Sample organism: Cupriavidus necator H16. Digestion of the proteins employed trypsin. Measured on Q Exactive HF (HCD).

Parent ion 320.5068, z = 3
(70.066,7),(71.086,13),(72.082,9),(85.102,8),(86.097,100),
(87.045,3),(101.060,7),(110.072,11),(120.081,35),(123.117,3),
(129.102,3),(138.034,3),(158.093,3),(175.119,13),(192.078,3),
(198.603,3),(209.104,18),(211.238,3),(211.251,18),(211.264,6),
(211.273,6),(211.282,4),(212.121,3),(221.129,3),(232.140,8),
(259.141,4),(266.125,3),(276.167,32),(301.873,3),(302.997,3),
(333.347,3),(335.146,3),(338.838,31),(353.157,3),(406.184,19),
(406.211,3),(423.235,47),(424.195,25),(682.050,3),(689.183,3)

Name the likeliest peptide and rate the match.
AHGSALFTR
ID confidence: 99%

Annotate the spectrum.
86.097: imm L/I; 110.072: imm H; 120.081: imm F; 158.093: y1-NH3; 175.119: y1; 209.104: b2; 212.121: y3++; 259.141: y2-NH3; 266.125: b3; 276.167: y2; 335.146: b4-H2O; 353.157: b4; 406.184: b5-H2O; 406.211: y3-NH3; 423.235: y3; 424.195: b5

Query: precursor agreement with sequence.
m/z calculated: 320.5068. Resulting error: +0.1 ppm.